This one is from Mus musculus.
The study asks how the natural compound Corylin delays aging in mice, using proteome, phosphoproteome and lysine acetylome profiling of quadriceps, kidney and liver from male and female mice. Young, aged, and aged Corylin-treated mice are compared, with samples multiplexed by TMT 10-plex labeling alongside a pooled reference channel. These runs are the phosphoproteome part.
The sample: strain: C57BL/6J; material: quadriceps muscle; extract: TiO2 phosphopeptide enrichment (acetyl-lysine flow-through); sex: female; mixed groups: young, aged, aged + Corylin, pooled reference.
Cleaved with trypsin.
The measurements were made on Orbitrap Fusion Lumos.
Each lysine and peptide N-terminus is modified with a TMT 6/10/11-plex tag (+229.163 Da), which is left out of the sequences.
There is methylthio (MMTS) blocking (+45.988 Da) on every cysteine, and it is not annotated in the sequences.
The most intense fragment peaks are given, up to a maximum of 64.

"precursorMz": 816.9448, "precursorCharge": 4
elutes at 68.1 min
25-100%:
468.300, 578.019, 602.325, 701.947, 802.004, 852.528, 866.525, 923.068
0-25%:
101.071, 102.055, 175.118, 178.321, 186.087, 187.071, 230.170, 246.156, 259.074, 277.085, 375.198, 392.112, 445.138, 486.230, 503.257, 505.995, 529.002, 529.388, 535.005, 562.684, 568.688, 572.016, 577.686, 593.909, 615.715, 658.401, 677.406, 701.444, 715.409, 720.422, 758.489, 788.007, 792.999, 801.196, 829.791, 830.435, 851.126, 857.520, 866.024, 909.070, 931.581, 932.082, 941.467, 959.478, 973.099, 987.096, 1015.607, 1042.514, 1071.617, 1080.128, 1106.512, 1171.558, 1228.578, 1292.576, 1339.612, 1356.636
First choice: KKLETDISQ[Deamidated]IQGEM[Oxidation]EDIVQEAR
Match confidence: highly likely, 95%
Modifications: deamidation on Q9 and oxidation on M14; Chemical formula: C131[13C]12H241N32[15N]3O48S; Explained intensity: 84%; Backbone bonds with an ion: 18 of 21; Stretches of unproven order: K1-L3, T5-D6
Peak identities:
| m/z | ion |
|---|---|
| 866.525 | b9 2+ |
| 701.947 | b6 2+ |
| 602.325 | y5 |
| 923.068 | b10 2+ |
| 578.019 | b9 3+ |
| 468.300 | b6 3+ |
| 802.004 | b8 2+ |
| 1228.578 | y11-CH4SO |
| 830.435 | y7 |
| 715.409 | y6 |
| 959.478 | y8 |
| 503.257 | y4 |
| 987.096 | b11 2+ |
| 246.156 | y2 |
| 857.520 | b9-H2O 2+ |
| 1042.514 | y9-CH4SO |
| 758.489 | b7 2+ |
| 535.005 | b8 3+ |
| 792.999 | b8-H2O 2+ |
| 1292.576 | y11 |
| 375.198 | y3 |
| 1080.128 | b13 2+ |
| 175.118 | y1 |
| 1106.512 | y9 |
| 593.909 | b4 2+ |
| 615.715 | b10 3+ |
| 658.401 | b11 3+ |
| 1015.607 | b12 2+ |
| 277.085 | int(EM[Oxidation]) |
| 392.112 | int(M[Oxidation]ED) |
| 941.467 | y8-H2O |
| 1356.636 | y12-CH4SO |
| 101.071 | Q immonium |
| 230.170 | cleaved tag |
| 1171.558 | y10-CH4SO |
| 505.995 | b7 3+ |
| 259.074 | int(EM[Oxidation]-H2O) |
| 102.055 | E immonium |
| 486.230 | y4-NH3 |
| 720.422 | b13 3+ |
| 187.071 | int(GE) |
| 1071.617 | b13-NH3 2+ |
| 529.388 | b3 2+ |
| 186.087 | int(QG) |
| 677.406 | b12 3+ |